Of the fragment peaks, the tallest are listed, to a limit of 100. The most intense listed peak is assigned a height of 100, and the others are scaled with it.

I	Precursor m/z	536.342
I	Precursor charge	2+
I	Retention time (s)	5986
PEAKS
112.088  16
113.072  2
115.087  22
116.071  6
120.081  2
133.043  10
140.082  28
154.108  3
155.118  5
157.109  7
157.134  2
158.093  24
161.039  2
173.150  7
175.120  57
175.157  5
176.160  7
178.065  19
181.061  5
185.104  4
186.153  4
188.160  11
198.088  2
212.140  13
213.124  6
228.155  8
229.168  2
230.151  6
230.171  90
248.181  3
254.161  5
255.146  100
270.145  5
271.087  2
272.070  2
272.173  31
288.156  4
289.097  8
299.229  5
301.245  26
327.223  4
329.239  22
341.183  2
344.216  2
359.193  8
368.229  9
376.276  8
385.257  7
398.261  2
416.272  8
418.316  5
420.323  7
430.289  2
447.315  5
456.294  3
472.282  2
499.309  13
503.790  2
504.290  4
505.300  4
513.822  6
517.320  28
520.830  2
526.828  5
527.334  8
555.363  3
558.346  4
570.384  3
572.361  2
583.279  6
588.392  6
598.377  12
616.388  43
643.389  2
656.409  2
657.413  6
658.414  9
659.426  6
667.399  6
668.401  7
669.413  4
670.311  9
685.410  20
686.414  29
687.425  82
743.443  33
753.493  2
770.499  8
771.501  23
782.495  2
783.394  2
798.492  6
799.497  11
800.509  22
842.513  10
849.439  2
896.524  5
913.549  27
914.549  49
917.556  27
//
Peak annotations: 175.120 is y1 +R | 272.173 is y2 +P | 385.257 is y3 +L | 456.294 is y4 +A | 555.363 is y5 +V | 656.409 is y6 +T | 743.443 is y7 +S | 329.239 is b1 +(tmt)-V | 416.272 is b2 +S | 517.320 is b3 +T | 616.388 is b4 +V | 687.425 is b5 +A | 800.509 is b6 +L | 157.109 is y1-H2O | 158.093 is y1-NH3 | 254.161 is y2-H2O | 255.146 is y2-NH3 | 368.229 is y3-NH3 | 398.261 is b2-H2O | 499.309 is b3-H2O | 598.377 is b4-H2O | 669.413 is b5-H2O | 782.495 is b6-H2O | 301.245 is a1 | 588.392 is a4 | 659.426 is a5 | 527.334 is parent-H2O++ | 270.145 is internal-STV-H2O | 288.156 is internal-STV | 359.193 is internal-STVA | 112.088 is Imm-R-NH3 | 230.171 is cleaved tag
Leading candidate: (tmt)-VSTVALPR - very high, 99%
Mods: a TMT 6/10/11-plex tag on the N-terminus; Bonds covered: 7 of 7; Species: Mus musculus; Measured neutral mass: 1070.669 Da; Stretches of unproven order: none

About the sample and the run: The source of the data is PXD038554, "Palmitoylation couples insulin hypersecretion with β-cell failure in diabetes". Organism of origin: Mus musculus. Recorded for this sample: material: pancreatic islets; extract: acyl-RAC palmitoylated protein enrichment. Proteins were proteolysed with trypsin. These spectra were measured on Q Exactive HF.